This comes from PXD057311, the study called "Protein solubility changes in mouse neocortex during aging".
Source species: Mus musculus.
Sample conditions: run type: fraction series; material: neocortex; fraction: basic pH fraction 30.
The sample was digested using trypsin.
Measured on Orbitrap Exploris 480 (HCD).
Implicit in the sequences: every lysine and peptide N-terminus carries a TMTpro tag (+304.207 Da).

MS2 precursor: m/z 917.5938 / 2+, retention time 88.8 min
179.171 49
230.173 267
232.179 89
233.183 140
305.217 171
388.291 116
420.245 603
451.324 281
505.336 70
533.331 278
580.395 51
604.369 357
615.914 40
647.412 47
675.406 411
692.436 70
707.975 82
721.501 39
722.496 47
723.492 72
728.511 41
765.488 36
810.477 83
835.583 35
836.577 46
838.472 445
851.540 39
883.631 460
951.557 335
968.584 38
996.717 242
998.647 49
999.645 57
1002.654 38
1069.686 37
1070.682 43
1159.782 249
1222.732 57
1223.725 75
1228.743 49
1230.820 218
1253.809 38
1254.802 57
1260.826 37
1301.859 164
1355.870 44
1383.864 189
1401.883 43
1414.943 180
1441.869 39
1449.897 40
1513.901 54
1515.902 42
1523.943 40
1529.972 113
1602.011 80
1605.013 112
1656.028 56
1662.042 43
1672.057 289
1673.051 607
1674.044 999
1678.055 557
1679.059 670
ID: DIAAYIKK (high)
Formula: C67[13C]21H147N13[15N]6O21
Calculated monoisotopic mass: 1833.1546 Da
Matched intensity: 49%
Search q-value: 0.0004
Protein: Dynein light chain 2, cytoplasmic (Dynll2, Q9D0M5)
Observed mass: 1833.173 Da
Peak annotations: 451.32 y(1) | 883.63 y(2) | 996.72 y(3) | 1159.78 y(4) | 580.40 y(4)^2 | 1230.82 y(5) | 615.91 y(5)^2 | 1301.86 y(6) | 1414.94 y(7) | 707.98 y(7)^2 | 420.25 b(1) | 533.33 b(2) | 604.37 b(3) | 675.41 b(4) | 838.47 b(5) | 951.56 b(6) | 1383.86 b(7) | 692.44 b(7)^2 | 505.34 a(2) | 647.41 a(4) | 810.48 a(5) | 1355.87 a(7) | 305.22 tag ion